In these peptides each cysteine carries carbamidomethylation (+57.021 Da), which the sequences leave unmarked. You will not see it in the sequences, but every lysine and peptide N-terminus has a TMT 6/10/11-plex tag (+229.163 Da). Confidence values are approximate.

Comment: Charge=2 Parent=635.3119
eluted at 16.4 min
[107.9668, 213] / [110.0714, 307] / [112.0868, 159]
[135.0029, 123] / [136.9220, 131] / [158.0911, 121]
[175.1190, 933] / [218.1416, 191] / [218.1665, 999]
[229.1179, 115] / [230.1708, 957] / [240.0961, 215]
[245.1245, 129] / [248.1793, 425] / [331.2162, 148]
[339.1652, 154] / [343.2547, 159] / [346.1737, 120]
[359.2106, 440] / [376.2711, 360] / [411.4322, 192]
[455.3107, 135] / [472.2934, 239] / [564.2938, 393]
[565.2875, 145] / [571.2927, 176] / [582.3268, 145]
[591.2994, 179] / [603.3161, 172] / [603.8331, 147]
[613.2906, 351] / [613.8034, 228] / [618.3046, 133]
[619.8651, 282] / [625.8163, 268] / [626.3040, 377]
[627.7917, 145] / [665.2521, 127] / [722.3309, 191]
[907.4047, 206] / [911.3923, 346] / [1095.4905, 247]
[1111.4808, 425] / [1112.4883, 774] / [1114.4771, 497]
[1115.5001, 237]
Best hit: ETMMGQTSR [0.95]
PTMs: only the fixed ones
Chemical formula: C47[13C]4H89N14[15N]O18S2
Precursor mass error: +2.9 ppm
Share of listed intensity explained: 27%
Bond coverage: 5 of 8
Precursor neutral mass: 1268.609 Da
Interpreted peaks: {"y1": 175.1190, "b1": 359.2106, "p-H2O²⁺": 626.3040, "y8": 911.3923, "b8": 1095.4905, "b6": 907.4047, "b4": 722.3309, "b3": 591.2994, "immonium R-NH3": 112.0868, "a1": 331.2162, "y2-NH3": 245.1245, "y1-NH3": 158.0911, "y3-NH3": 346.1737}

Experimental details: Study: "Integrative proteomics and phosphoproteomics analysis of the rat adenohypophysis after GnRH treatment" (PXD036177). The sample is from Rattus norvegicus. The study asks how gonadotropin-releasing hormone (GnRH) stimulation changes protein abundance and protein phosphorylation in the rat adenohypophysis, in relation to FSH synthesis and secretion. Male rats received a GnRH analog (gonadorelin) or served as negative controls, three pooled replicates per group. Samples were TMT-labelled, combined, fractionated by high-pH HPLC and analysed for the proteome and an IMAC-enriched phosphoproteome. Experimental condition: material: adenohypophysis; multiplexed conditions: negative control and GnRH (gonadorelin) treated. Digested with trypsin. The measurements used Q Exactive HF as the mass spectrometer and HCD for fragmentation.